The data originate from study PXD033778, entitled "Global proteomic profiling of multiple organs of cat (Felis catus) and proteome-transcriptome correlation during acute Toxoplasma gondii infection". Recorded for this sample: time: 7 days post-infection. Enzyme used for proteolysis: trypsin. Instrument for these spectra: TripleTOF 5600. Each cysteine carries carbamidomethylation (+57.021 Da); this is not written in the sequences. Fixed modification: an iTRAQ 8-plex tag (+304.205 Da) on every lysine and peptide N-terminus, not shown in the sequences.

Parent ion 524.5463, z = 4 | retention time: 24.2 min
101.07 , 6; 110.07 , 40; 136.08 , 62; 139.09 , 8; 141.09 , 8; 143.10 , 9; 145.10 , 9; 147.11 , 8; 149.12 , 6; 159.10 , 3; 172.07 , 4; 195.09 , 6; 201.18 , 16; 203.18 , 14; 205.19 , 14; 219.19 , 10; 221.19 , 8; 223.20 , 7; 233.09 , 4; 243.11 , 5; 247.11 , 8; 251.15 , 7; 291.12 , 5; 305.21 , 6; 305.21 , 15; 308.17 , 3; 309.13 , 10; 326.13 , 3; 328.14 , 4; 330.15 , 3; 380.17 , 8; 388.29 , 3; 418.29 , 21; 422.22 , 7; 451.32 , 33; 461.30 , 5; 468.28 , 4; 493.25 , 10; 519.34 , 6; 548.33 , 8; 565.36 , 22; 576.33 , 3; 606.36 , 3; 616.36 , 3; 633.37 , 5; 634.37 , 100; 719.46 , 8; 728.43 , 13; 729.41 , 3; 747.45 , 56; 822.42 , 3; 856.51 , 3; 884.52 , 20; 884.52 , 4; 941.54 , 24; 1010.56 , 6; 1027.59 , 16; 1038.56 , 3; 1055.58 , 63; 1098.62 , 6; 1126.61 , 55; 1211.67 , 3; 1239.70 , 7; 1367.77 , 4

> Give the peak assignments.
451.32 y(1) +K | 565.36 y(2) +N | 728.43 y(3) +Y | 1211.67 y(8) | 418.29 b(1) +L | 519.34 b(2) +T | 634.37 b(3) +D | 747.45 b(4) +I | 884.52 b(5) +H | 941.54 b(6) +G | 1055.58 b(7) +N | 1126.61 b(8) +A | 1239.70 b(9) +L | 1367.77 b(10) +Q | 548.33 y(2)-17 | 616.36 b(3)-18 | 1038.56 b(7)-17 | 719.46 a(4) | 856.51 a(5) | 1027.59 a(7) | 1098.62 a(8) | 172.07 int. GN | 195.09 int. HG | 243.11 int. GNA | 251.15 int. IH | 308.17 int. IHG | 309.13 int. HGN | 380.17 int. HGNA | 422.22 int. IHGN | 101.07 Q immonium | 110.07 H immonium | 136.08 Y immonium | 305.21 cleaved tag

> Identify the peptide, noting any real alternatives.
LTDIHGNALQYNK - 0.99